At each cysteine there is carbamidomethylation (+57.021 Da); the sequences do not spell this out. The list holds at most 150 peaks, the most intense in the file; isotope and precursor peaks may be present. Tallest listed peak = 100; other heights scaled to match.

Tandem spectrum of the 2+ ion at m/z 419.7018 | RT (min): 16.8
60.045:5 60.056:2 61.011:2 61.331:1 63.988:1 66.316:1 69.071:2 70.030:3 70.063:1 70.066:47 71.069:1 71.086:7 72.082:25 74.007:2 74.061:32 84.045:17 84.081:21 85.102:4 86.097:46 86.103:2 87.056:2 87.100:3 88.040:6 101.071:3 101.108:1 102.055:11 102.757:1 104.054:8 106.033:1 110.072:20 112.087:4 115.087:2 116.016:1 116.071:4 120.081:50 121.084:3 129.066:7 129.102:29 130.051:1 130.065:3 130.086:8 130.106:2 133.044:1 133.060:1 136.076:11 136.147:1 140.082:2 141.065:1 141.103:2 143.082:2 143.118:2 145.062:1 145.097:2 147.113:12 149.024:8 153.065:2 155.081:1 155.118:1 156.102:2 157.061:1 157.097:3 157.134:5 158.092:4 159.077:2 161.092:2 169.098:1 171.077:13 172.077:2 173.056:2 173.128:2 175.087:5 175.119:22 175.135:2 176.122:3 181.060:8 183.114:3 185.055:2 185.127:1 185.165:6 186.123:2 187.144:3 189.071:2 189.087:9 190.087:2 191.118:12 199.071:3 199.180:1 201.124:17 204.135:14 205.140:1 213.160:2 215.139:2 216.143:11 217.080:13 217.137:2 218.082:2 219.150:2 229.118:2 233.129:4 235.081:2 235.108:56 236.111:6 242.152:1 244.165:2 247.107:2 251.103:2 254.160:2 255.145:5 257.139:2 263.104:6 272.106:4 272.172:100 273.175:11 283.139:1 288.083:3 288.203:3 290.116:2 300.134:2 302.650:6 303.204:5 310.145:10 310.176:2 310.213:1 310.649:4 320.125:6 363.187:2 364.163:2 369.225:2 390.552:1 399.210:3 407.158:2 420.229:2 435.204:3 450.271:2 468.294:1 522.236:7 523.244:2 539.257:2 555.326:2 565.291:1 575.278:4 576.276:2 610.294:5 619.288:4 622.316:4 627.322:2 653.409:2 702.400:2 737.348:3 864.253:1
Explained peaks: 147.113 y1 +K, 204.135 y2 +G, 303.204 y3 +V, 450.271 y4 +F, 565.291 y5 +D, 622.316 y6 +G, 737.348 y7 +D, 217.080 b2 +TD, 129.102 y1-H2O, 130.086 y1-NH3, 186.123 y2-H2O, 199.071 b2-H2O, 74.061 a1, 189.087 a2, 288.083 internal-DGD, 320.125 internal-GDF, 72.082 Imm-V, 84.081 Imm-K-NH3, 88.040 Imm-D, 101.108 Imm-K, 120.081 Imm-F, 121.084 Imm-F M+1, 205.140 y2 M+1, 218.082 b2 M+1
Likeliest peptide: TDGDFVGK (near certain, 99%)
Calculated monoisotopic mass: 837.3868 Da
Precursor mass error: +2.6 ppm
Protein: Protein TFG (A0A068Y6Q3)
Protein positions: 8-15

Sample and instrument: Source species: Echinococcus multilocularis. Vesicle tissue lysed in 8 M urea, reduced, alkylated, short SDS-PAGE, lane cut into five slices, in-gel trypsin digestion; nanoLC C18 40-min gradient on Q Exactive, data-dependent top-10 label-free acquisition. Sample details: material: metacestode vesicle tissue; method: nanoLC C18, Q Exactive, data-dependent label-free. Enzyme: trypsin. The technique used to fragment the peptides was HCD.